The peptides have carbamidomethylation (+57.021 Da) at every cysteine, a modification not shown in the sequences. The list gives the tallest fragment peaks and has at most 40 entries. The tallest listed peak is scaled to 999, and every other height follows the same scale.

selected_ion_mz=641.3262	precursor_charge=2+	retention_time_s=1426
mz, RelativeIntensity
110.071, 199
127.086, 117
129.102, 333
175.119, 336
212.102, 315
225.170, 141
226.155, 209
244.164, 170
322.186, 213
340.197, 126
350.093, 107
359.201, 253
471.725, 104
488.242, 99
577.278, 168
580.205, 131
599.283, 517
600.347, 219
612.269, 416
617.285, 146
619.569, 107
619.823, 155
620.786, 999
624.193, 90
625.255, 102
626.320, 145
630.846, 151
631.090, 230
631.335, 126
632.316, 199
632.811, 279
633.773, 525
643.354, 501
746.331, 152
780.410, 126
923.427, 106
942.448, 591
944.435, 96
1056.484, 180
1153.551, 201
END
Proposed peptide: KPNPVEEEPSR (0.99)
Bond coverage: 8 of 10
From protein: Proliferation marker protein Ki-67 (MKI67, P46013)
Residues the ladder does not order: P4-V5, P9-S10
Ions assigned: 175.119 y1+; 212.102 int. PN; 226.155 b2+; 322.186 b3-H2O+; 340.197 b3+; 359.201 y3+; 471.725 y8++; 488.242 y4+; 577.278 y10++; 599.283 y5-H2O+; 617.285 y5+; 632.316 prec-H2O++; 632.811 prec-NH3++; 746.331 y6+; 942.448 y8+; 1056.484 y9+; 1153.551 y10+

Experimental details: The sample analysed here came from Homo sapiens. The sample: strain: LoVo. Proteins were proteolysed with trypsin. The experiment used HCD for fragmentation.